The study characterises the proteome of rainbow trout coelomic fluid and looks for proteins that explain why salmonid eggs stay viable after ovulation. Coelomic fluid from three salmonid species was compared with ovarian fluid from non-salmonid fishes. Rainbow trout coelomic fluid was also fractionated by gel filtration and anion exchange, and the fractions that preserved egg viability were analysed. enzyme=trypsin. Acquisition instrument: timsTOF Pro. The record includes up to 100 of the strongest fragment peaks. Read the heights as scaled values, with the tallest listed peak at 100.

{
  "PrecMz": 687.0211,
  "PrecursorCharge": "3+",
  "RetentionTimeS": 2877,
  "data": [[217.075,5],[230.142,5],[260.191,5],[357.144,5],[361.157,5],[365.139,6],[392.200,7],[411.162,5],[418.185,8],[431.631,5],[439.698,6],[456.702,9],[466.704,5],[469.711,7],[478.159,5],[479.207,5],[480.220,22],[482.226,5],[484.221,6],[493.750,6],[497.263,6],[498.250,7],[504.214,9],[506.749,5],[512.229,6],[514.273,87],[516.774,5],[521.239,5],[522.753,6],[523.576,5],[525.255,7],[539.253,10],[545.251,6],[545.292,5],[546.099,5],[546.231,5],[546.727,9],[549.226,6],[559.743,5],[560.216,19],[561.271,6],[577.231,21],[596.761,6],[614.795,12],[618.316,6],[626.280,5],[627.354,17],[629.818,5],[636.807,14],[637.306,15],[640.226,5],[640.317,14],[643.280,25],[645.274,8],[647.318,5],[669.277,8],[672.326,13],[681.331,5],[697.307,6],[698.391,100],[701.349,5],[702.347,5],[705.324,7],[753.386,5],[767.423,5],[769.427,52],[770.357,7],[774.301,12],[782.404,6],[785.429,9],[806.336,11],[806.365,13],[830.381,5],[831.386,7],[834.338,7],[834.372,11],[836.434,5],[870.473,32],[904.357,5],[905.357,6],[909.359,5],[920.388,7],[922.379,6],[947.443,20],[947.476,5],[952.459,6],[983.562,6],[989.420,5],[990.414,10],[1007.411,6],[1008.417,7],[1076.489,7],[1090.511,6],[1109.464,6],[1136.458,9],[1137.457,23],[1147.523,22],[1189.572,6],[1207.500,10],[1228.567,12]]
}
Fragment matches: 514.273 [y4]; 627.354 [y5]; 698.391 [y6]; 769.427 [y7]; 870.473 [y8]; 983.562 [y9]; 361.157 [b3]; 577.231 [b5]; 705.324 [b6]; 834.372 [b7]; 947.443 [b8]; 1076.489 [b9]; 1189.572 [b10]; 681.331 [b12(2+)]; 636.807 [b11-H2O(2+)]; 637.306 [b11-NH3(2+)]; 672.326 [b12-H2O(2+)]; 806.365 [a7]; 478.159 [int. M(ox)NSE]
Matches:
1) VM(ox)NSEKEIELTAALPNQR, firm, 99%
Monoisotopic mass: 2058.0416 Da | Error: -0.0 ppm | Explained intensity: 42% | Observed mass: 2058.041 Da | Stretches of unproven order: V1-N3, S4-E5, P15-R18